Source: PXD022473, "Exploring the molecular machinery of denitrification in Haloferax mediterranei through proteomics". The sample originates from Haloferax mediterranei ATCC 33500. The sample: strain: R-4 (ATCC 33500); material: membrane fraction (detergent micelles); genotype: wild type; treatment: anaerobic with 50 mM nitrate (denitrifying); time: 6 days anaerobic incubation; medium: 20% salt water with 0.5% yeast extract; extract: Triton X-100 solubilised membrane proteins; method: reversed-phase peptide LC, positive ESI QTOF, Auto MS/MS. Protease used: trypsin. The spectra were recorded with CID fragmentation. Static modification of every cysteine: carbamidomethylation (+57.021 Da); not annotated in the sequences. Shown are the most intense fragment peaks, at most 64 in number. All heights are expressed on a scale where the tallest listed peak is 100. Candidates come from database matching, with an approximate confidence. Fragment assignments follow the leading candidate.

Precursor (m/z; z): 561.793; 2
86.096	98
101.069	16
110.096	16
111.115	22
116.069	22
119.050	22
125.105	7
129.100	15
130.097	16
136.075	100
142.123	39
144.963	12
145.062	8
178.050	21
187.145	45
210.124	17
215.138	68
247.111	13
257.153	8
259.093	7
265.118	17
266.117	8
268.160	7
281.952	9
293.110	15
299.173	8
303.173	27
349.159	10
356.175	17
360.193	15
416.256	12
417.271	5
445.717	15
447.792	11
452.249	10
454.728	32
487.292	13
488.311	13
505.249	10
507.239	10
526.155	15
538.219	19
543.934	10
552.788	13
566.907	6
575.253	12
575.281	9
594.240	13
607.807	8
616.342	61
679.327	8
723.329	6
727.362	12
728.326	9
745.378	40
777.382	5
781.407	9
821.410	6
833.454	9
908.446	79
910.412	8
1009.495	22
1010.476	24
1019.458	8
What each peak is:
303.173	y2
416.256	y3
487.292	y4
616.342	y5
745.378	y6
908.446	y7
454.728	y7^2+
1009.495	y8
505.249	y8^2+
215.138	b2
507.239	b4
727.362	y6-18
445.717	y7-18^2+
360.193	b3-18
187.145	a2
552.788	prec-18^2+
259.093	EE internal
265.118	TY internal
293.110	YE internal
86.096	imm L/I
136.075	imm Y
Proposed sequence: LTYEEAIQR, probability 99%
Formula: C49H79N13O17
Calculated monoisotopic mass: 1121.5717 Da
Explained intensity: 57%
Backbone bonds with an ion: 7 of 8
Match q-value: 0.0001
Organism: Haloferax mediterranei
Residues the ladder does not order: Q8-R9